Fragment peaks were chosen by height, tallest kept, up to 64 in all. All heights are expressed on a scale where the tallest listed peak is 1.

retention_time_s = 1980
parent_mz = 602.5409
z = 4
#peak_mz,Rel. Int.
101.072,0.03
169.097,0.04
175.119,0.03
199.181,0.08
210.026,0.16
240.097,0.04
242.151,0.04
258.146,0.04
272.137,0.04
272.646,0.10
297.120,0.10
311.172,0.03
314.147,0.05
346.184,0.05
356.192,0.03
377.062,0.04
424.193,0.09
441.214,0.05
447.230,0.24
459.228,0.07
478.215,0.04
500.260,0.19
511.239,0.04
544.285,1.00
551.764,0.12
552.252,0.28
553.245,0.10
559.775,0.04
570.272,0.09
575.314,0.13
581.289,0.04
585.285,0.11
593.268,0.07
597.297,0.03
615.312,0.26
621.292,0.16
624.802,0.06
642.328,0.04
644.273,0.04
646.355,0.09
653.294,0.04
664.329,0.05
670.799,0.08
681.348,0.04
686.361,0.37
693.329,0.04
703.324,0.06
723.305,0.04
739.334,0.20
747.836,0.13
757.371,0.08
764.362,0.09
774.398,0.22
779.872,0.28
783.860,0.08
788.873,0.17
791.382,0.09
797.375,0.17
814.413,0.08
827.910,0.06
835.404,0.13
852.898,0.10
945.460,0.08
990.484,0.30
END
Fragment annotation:
- y1 +R, 175.119
- y3 +GN, 346.184
- y4 +T, 447.230
- y5 +P, 544.285
- y5(2+), 272.646
- y6 +A, 615.312
- y7 +A, 686.361
- y8 +Q, 814.413
- y15(2+), 764.362
- y17(2+) +AA, 835.404
- b3 +QGQ, 314.147
- b5 +QQ, 570.272
- b13(2+), 670.799
- b15(2+) +PG, 747.836
- b16(2+) +V, 797.375
- y2-NH3, 272.137
- b3-NH3, 297.120
- b4-H2O, 424.193
- b5-H2O, 552.252
- b5-NH3, 553.245
- b8-H2O, 791.382
- b15-NH3(2+), 739.334
- b16-NH3(2+), 788.873
- b17-NH3(2+), 852.898
- a1, 101.072
- int. PA, 169.097
- int. PAAA, 311.172
- int. GVQA, 356.192
Best match: QGQQQPAAAAEHTPGVQAAPTGNR and a sodium ion in place of a proton (+21.982 Da), position not fixed by the fragments (0.90)
Precursor neutral mass: 2406.134 Da

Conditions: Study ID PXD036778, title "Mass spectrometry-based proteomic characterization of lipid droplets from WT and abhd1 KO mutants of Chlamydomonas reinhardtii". The sample was prepared from Chlamydomonas reinhardtii. Sample details: material: isolated lipid droplets; treatment: nitrogen starvation; genotype: abhd1-2 knockout. Protease for the digest: trypsin. Which instrument? Q Exactive HF.